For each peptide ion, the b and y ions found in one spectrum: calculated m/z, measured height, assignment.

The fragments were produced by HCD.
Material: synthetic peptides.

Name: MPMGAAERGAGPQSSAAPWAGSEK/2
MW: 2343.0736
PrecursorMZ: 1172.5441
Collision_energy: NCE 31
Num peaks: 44
147.113 4 y_1
229.101 2 b_2
276.155 5 y_2
360.141 3 b_3
363.187 10 y_3
420.209 32 y_4
488.200 2 b_5
491.246 38 y_5
559.237 3 b_6
677.325 5 y_6
688.279 3 b_7
750.340 2 b_16++
750.857 3 y_16++
774.378 100 y_7
785.859 7 b_17++
828.908 4 y_17++
844.380 9 b_8
845.415 23 y_8
893.429 2 y_18++
901.402 2 b_9
916.452 5 y_9
928.948 2 y_19++
962.943 4 b_20++
964.466 2 y_20++
972.439 12 b_10
992.977 7 y_21++
1003.484 6 y_10
1029.460 7 b_11
1058.497 4 y_22++
1090.516 6 y_11
1099.491 3 b_23++
1107.024 10 y_23++
1254.572 7 b_13
1315.628 6 y_13
1341.604 5 b_14
1372.649 5 y_14
1428.636 5 b_15
1443.686 3 y_15
1499.673 13 b_16
1500.708 13 y_16
1570.710 50 b_17
1656.809 2 y_17
1853.842 4 b_19
1924.879 3 b_20

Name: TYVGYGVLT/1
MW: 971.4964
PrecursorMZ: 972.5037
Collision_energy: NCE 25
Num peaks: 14
233.150 10 y_2
265.118 19 b_2
332.218 2 y_3
364.187 12 b_3
389.239 5 y_4
421.208 27 b_4
552.303 13 y_5
584.271 25 b_5
609.324 24 y_6
641.293 51 b_6
708.393 30 y_7
740.361 100 b_7
853.445 46 b_8
871.456 2 y_8

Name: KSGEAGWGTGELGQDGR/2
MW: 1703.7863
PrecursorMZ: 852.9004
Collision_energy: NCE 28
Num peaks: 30
175.119 5 y_1
216.134 6 b_2
232.140 64 y_2
347.167 7 y_3
402.198 13 b_4
473.235 16 b_5
475.226 2 y_4
530.257 11 b_6
532.247 23 y_5
645.331 25 y_6
652.305 2 y_13++
716.336 29 b_7
745.337 7 y_15++
773.358 7 b_8
774.374 7 y_7
788.853 7 y_16++
831.396 33 y_8
874.405 10 b_9
932.443 20 y_9
989.465 100 y_10
1060.469 13 b_11
1173.553 13 b_12
1175.544 33 y_11
1232.565 64 y_12
1303.603 50 y_13
1358.634 4 b_14
1432.645 6 y_14
1473.661 31 b_15
1489.667 23 y_15
1576.699 44 y_16

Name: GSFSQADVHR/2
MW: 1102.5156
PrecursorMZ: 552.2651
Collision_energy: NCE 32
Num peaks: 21
145.061 9 b_2
175.119 26 y_1
292.129 8 b_3
299.159 1 y_5++
312.178 24 y_2
363.188 6 y_6++
379.161 12 b_4
406.704 30 y_7++
411.246 39 y_3
480.238 26 y_8++
507.220 2 b_5
523.754 7 y_9++
526.273 44 y_4
578.257 2 b_6
597.310 100 y_5
693.284 1 b_7
725.369 57 y_6
792.352 1 b_8
812.401 97 y_7
929.411 2 b_9
959.469 12 y_8

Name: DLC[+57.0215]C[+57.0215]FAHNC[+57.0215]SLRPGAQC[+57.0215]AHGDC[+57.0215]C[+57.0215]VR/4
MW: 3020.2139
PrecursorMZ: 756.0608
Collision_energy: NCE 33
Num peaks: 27
175.119 34 y_1
229.118 29 b_2
389.149 22 b_3
452.182 37 y_7++
452.676 15 b_7++
594.249 45 y_4
706.633 19 y_18+++
706.962 20 b_18+++
744.300 24 y_13++
752.319 94 y_19+++
752.649 88 b_19+++
766.297 91 y_6
767.285 41 b_6
775.998 33 y_20+++
825.021 32 y_21+++
878.365 51 y_22+++
903.356 50 y_7
904.344 13 b_7
922.409 28 y_16++
931.708 37 y_23+++
944.406 16 b_16++
974.393 12 y_8
1002.424 47 y_17++
1059.446 81 y_18++
1059.940 100 b_18++
1127.975 31 y_19++
1128.469 28 b_19++